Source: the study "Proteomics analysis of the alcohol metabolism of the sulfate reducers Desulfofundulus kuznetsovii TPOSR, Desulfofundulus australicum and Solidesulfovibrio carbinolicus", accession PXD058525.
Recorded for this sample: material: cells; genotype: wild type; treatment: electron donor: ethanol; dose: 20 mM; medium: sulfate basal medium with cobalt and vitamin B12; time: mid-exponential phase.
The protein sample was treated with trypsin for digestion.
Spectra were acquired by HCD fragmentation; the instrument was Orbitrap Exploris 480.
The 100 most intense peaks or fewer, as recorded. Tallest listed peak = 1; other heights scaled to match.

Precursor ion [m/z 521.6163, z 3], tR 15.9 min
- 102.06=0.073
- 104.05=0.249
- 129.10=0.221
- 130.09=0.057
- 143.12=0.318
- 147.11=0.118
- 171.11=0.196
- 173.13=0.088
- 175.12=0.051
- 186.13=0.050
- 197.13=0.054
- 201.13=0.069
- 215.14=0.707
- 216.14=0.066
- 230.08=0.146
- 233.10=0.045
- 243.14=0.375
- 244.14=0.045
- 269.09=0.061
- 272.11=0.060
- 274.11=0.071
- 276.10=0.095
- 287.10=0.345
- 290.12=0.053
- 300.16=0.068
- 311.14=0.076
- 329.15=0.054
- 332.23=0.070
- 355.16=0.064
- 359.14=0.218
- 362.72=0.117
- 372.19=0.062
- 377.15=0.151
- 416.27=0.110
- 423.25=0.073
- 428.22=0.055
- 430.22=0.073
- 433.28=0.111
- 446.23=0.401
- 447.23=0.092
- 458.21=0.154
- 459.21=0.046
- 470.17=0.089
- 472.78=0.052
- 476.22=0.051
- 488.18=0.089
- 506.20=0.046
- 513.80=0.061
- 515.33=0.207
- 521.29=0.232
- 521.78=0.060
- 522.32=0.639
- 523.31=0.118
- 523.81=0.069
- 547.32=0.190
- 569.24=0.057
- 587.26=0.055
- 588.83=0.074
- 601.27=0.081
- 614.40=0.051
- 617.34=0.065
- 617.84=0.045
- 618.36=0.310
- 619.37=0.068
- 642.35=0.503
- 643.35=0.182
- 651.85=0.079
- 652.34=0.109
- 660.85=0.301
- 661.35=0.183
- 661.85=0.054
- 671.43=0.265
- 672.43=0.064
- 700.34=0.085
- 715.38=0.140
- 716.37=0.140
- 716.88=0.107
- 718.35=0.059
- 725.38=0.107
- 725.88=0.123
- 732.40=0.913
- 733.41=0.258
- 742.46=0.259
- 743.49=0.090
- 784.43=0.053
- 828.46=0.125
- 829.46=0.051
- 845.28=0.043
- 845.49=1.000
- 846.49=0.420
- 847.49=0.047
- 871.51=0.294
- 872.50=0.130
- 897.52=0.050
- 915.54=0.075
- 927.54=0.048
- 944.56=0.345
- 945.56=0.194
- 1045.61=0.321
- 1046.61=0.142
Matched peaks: 845.49 y8 | 732.40 y7 | 215.14 a2 | 846.49 y8 isotope | 243.14 b2 | 944.56 y9 | 1045.61 y10 | 618.36 y6 | 660.85 y13^2 | 733.41 y7 isotope | 104.05 immonium M | 129.10 y1-18 | 945.56 y9 isotope | 547.32 y5 | 661.35 y13^2 isotope | 377.15 internal SGMT | 1046.61 y10 isotope | 716.37 y14-18^2 | 715.38 y7-17 | 828.46 y8-17 | 725.88 y14^2 isotope | 523.31 y10^2 | 147.11 y1 | 433.28 y4 | 652.34 y13-17^2 | 725.38 y14^2 | 716.88 y14-18^2 isotope | 276.10 internal SGM | 173.13 internal TV-28 | 700.34 b7-18 | 601.27 b6-18 | 651.85 y13-18^2 | 588.83 y11^2 | 423.25 y8^2 | 102.06 immonium E | 274.11 internal ESG | 332.23 y3 | 201.13 internal TV | 523.81 y10^2 isotope | 619.37 y6 isotope | 216.14 a2 isotope | 617.34 y12^2 | 272.11 internal GMT-18 | 718.35 b7 | 130.09 y1-17 | 661.85 y13^2 2nd isotope | 290.12 internal GMT | 472.78 y9^2 | 829.46 y8-17 isotope | 186.13 internal GK | 847.49 y8 2nd isotope | 233.10 internal MT | 244.14 b2 isotope | 617.84 y12^2 isotope
Likeliest peptide: IESGMTVLNANTGKK
Confidence: 0.99
PTMs: none | Formula: C65H115N19O23S | Precursor mass error: +8.7 ppm | Intensity explained: 59% | Backbone bonds with an ion: 13 of 14 | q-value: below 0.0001 | Source protein: Elongation factor G (fusA, A0A4P6HNU5) | Residues: 336-350
Probably co-isolated: AVEAGVVAVAR, 2+, precursor 521.31. Ions: 171.11 b2 | 175.12 y1 | 300.16 b3 | 416.27 y4 | 428.22 b5 | 515.33 y5 | 614.40 y6 | 742.46 y8 | 871.51 y9